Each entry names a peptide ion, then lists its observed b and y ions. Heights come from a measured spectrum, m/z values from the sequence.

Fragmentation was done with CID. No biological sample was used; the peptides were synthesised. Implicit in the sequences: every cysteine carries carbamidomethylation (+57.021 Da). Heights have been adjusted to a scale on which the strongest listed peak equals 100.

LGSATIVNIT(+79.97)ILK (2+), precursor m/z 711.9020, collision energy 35
m/z 258.145: 3 (b3)
m/z 260.197: 10 (y2)
m/z 329.182: 5 (b4)
m/z 373.281: 11 (y3)
m/z 391.215: 1 (y6^2)
m/z 430.230: 9 (b5)
m/z 497.291: 5 (y8^2)
m/z 543.314: 17 (b6)
m/z 547.815: 3 (y9^2)
m/z 554.295: 27 (y4)
m/z 583.333: 6 (y10^2)
m/z 626.849: 13 (y11^2)
m/z 642.382: 17 (b7)
m/z 655.360: 14 (y12^2)
m/z 667.379: 19 (y5)
m/z 756.425: 3 (b8)
m/z 781.422: 56 (y6)
m/z 869.509: 14 (b9)
m/z 880.490: 100 (y7)
m/z 993.574: 34 (y8)
m/z 1050.523: 1 (b10)
m/z 1094.622: 26 (y9)
m/z 1163.607: 3 (b11)
m/z 1165.659: 5 (y10)
m/z 1252.691: 2 (y11)
m/z 1276.691: 7 (b12)
m/z 1309.713: 1 (y12)

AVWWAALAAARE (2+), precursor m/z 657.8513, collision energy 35
m/z 304.162: 6 (y2)
m/z 357.192: 2 (b3)
m/z 375.199: 11 (y3)
m/z 446.236: 20 (y4)
m/z 517.273: 12 (y5)
m/z 543.271: 3 (b4)
m/z 572.799: 8 (y10^2)
m/z 584.325: 100 (b11^2)
m/z 614.309: 8 (b5)
m/z 630.357: 7 (y6)
m/z 685.346: 5 (b6)
m/z 701.394: 7 (y7)
m/z 772.431: 5 (y8)
m/z 798.430: 13 (b7)
m/z 869.467: 21 (b8)
m/z 940.504: 13 (b9)
m/z 958.510: 3 (y9)
m/z 1011.541: 10 (b10)
m/z 1167.642: 10 (b11)

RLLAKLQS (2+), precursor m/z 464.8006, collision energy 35
m/z 227.660: 4 (b4^2)
m/z 234.108: 21 (y2)
m/z 270.192: 8 (b2)
m/z 330.208: 8 (y6^2)
m/z 347.193: 87 (y3)
m/z 348.250: 29 (b6^2)
m/z 383.277: 27 (b3)
m/z 386.750: 4 (y7^2)
m/z 412.279: 54 (b7^2)
m/z 454.314: 77 (b4)
m/z 475.287: 6 (y4)
m/z 546.325: 8 (y5)
m/z 582.409: 100 (b5)
m/z 659.409: 4 (y6)
m/z 695.493: 96 (b6)
m/z 772.493: 6 (y7)

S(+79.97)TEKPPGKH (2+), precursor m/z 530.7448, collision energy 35
m/z 156.077: 40 (y1)
m/z 269.053: 7 (b2)
m/z 284.172: 2 (y2)
m/z 332.200: 5 (y6^2)
m/z 396.722: 7 (y7^2)
m/z 398.096: 22 (b3)
m/z 438.246: 8 (y4)
m/z 447.246: 17 (y8^2)
m/z 453.210: 27 (b8^2)
m/z 535.299: 14 (y5)
m/z 663.394: 24 (y6)
m/z 777.318: 2 (b7)
m/z 792.436: 3 (y7)
m/z 905.413: 100 (b8)

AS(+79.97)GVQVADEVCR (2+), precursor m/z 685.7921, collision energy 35
m/z 239.043: 1 (b2)
m/z 296.064: 34 (b3)
m/z 335.150: 17 (y2)
m/z 395.133: 16 (b4)
m/z 434.218: 19 (y3)
m/z 488.729: 8 (y8^2)
m/z 523.191: 12 (b5)
m/z 538.264: 1 (y9^2)
m/z 563.261: 22 (y4)
m/z 566.774: 5 (y10^2)
m/z 622.260: 18 (b6)
m/z 650.274: 9 (y11^2)
m/z 678.288: 31 (y5)
m/z 749.325: 100 (y6)
m/z 808.324: 5 (b8)
m/z 848.393: 44 (y7)
m/z 937.366: 3 (b9)
m/z 976.452: 94 (y8)
m/z 1036.435: 4 (b10)
m/z 1075.520: 1 (y9)
m/z 1132.542: 4 (y10)
m/z 1196.465: 10 (b11)

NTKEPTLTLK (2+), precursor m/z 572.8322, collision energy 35
m/z 216.098: 7 (b2)
m/z 260.197: 5 (y2)
m/z 344.193: 6 (b3)
m/z 361.245: 8 (y3)
m/z 443.237: 3 (b8^2)
m/z 465.287: 52 (y8^2)
m/z 473.235: 27 (b4)
m/z 474.329: 6 (y4)
m/z 515.811: 32 (y9^2)
m/z 671.336: 2 (b6)
m/z 672.429: 100 (y6)
m/z 784.420: 7 (b7)
m/z 801.472: 75 (y7)
m/z 885.468: 6 (b8)
m/z 929.567: 33 (y8)
m/z 998.552: 9 (b9)

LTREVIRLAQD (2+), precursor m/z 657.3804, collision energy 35
m/z 215.139: 1 (b2)
m/z 262.103: 5 (y2)
m/z 300.179: 2 (b5^2)
m/z 333.140: 1 (y3)
m/z 358.208: 1 (y6^2)
m/z 371.240: 6 (b3)
m/z 434.772: 19 (b7^2)
m/z 446.225: 2 (y4)
m/z 472.264: 3 (y8^2)
m/z 491.314: 4 (b8^2)
m/z 500.283: 8 (b4)
m/z 526.832: 21 (b9^2)
m/z 550.315: 6 (y9^2)
m/z 590.862: 100 (b10^2)
m/z 599.351: 51 (b5)
m/z 600.838: 23 (y10^2)
m/z 602.326: 6 (y5)
m/z 712.435: 8 (b6)
m/z 715.410: 9 (y6)
m/z 814.478: 11 (y7)
m/z 868.536: 2 (b7)
m/z 943.521: 14 (y8)
m/z 1052.657: 3 (b9)
m/z 1099.622: 1 (y9)

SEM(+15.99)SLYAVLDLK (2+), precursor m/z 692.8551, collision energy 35
m/z 217.082: 3 (b2)
m/z 260.197: 10 (y2)
m/z 329.710: 1 (y6^2)
m/z 364.117: 7 (b3)
m/z 375.224: 19 (y3)
m/z 451.149: 4 (b4)
m/z 488.308: 36 (y4)
m/z 511.300: 6 (y9^2)
m/z 564.233: 22 (b5)
m/z 584.818: 47 (y10^2)
m/z 587.376: 25 (y5)
m/z 649.339: 4 (y11^2)
m/z 658.413: 39 (y6)
m/z 727.297: 12 (b6)
m/z 798.334: 13 (b7)
m/z 821.477: 100 (y7)
m/z 897.402: 21 (b8)
m/z 934.561: 11 (y8)
m/z 1010.486: 15 (b9)
m/z 1021.593: 26 (y9)
m/z 1125.513: 8 (b10)
m/z 1168.628: 13 (y10)
m/z 1238.597: 5 (b11)